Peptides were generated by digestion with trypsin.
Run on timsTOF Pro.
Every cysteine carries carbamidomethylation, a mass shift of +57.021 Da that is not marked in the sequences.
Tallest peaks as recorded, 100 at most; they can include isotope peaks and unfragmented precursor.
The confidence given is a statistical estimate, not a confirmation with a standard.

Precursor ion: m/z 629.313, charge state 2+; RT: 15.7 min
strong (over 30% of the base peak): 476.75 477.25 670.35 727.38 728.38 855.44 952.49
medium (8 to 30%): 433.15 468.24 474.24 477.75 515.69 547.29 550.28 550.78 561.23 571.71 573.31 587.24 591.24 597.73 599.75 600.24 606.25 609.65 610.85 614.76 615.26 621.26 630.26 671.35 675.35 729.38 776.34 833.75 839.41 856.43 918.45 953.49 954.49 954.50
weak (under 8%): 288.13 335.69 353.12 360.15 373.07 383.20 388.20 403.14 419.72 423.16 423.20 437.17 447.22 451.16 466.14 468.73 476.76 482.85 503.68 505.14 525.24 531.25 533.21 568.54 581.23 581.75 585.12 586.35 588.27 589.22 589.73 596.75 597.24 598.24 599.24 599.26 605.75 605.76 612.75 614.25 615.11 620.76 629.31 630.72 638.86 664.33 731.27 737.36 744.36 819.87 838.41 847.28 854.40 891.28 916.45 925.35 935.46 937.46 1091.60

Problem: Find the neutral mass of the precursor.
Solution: It comes to 1256.611 Da, via (m/z − 1.00728) × 2.

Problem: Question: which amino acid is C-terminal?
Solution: It is arginine (R).

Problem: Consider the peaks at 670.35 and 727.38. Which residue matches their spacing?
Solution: A residue mass of 57.02, that of glycine (G), matches the observed gap of 57.03.

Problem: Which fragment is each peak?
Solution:
474.24	y5
573.31	y6
670.35	y7
335.69	y7²⁺
727.38	y8
855.44	y9
952.49	y10
476.75	y10²⁺
550.28	y11²⁺
531.25	b5
588.27	b6
838.41	y9-NH3
935.46	y10-NH3
468.24	y10-NH3²⁺
288.13	b3-H2O
468.73	y10-NH3²⁺ isotope
477.25	y10²⁺ isotope
728.38	y8 isotope
729.38	y8 2nd isotope
953.49	y10 isotope
954.49	y10 2nd isotope

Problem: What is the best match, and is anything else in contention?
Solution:
1) ASFPQGPVGGANR (99%)